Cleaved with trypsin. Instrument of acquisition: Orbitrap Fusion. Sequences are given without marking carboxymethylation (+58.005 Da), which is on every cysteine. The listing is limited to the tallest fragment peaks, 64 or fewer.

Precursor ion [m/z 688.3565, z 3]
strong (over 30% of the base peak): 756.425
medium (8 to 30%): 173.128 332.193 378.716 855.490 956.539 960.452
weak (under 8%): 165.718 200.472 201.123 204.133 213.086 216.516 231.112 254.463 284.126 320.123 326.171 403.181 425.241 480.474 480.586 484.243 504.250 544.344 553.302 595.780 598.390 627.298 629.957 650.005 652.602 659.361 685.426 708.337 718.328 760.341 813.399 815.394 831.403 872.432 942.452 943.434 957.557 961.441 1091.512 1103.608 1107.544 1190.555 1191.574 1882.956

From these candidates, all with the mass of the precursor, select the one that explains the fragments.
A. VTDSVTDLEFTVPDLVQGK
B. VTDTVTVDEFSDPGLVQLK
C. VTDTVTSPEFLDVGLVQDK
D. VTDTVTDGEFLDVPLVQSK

Select A (VTDSVTDLEFTVPDLVQGK). Matched b and y ions: 13 for A, 5 for B, 2 for C and 1 for D.

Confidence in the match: secure
Explained peaks: 173.128 is a2+ | 201.123 is b2+ | 204.133 is y2+ | 213.086 is internal-PD | 326.171 is internal-PDL | 332.193 is y3+ | 378.716 is y7++ | 403.181 is b4+ | 425.241 is internal-VPDL | 484.243 is b5-H2O+ | 544.344 is y5+ | 718.328 is b7+ | 756.425 is y7+ | 813.399 is b8-H2O+ | 831.403 is b8+ | 855.490 is y8+ | 942.452 is b9-H2O+ | 956.539 is y9+ | 960.452 is b9+ | 1103.608 is y10+ | 1190.555 is b11-H2O+